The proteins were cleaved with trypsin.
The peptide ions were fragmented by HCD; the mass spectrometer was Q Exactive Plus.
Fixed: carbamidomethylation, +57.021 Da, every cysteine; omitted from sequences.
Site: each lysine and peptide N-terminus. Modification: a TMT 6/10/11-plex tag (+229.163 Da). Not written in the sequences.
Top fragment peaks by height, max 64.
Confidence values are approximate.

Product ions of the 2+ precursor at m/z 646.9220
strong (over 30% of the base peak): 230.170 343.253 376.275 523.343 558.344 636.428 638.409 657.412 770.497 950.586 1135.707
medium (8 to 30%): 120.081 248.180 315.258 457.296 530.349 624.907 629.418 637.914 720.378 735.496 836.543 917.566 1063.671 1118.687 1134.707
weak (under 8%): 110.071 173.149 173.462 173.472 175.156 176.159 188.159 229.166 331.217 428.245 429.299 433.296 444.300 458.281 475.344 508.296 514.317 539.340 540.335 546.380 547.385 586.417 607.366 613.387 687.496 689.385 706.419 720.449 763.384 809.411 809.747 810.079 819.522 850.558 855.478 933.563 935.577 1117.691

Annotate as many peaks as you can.
y1	376.275
y2	523.343
y3	636.428
y4	735.496
y5	836.543
y6	950.586
b1	343.253
b2	457.296
b3	558.344
b4	657.412
b5	770.497
b6	917.566
y5-NH3	819.522
y6-NH3	933.563
b3-H2O	540.335
a1	315.258
a2	429.299
a3	530.349
a4	629.418
precursor-H2O^2+	637.914
precursor-NH3^2+	638.409
immonium F	120.081
intact tag	230.170

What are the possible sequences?
LNTVIFK
Estimated confidence: 99%

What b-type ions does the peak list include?
b1, b2, b3, b4, b5 and b6.